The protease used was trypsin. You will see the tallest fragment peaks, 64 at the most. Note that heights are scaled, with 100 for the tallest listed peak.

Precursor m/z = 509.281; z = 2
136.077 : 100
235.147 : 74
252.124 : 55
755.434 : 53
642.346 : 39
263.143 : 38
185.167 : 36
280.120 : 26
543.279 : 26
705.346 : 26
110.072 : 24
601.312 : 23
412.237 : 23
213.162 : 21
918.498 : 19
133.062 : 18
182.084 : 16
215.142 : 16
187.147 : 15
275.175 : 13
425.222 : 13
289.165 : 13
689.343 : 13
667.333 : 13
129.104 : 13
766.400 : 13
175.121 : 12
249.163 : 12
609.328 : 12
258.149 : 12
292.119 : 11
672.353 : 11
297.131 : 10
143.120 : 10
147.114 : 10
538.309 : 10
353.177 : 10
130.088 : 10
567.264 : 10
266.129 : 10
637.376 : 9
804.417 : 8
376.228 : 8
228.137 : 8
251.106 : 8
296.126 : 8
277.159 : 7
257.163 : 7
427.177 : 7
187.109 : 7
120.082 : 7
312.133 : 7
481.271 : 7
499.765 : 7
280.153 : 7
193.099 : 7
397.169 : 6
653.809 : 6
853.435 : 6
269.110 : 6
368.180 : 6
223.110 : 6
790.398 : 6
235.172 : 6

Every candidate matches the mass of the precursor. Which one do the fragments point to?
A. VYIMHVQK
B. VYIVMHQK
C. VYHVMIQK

B
The number of matched b and y ions is 7 for A, 9 for B and 5 for C.

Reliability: 0.99
Assigned peaks:
m/z 136.077: Imm-Y
m/z 235.147: a2
m/z 755.434: y6
m/z 642.346: y5
m/z 263.143: b2
m/z 185.167: internal IV-CO
m/z 543.279: y4
m/z 110.072: Imm-H
m/z 412.237: y3
m/z 213.162: internal IV
m/z 918.498: y7
m/z 275.175: y2
m/z 129.104: y1-H2O
m/z 249.163: internal YI-CO
m/z 258.149: y2-NH3
m/z 147.114: y1
m/z 130.088: y1-NH3
m/z 266.129: internal HQ
m/z 376.228: b3
m/z 277.159: internal YI
m/z 257.163: y2-H2O
m/z 397.169: internal MHQ
m/z 269.110: internal MH
m/z 368.180: internal VMH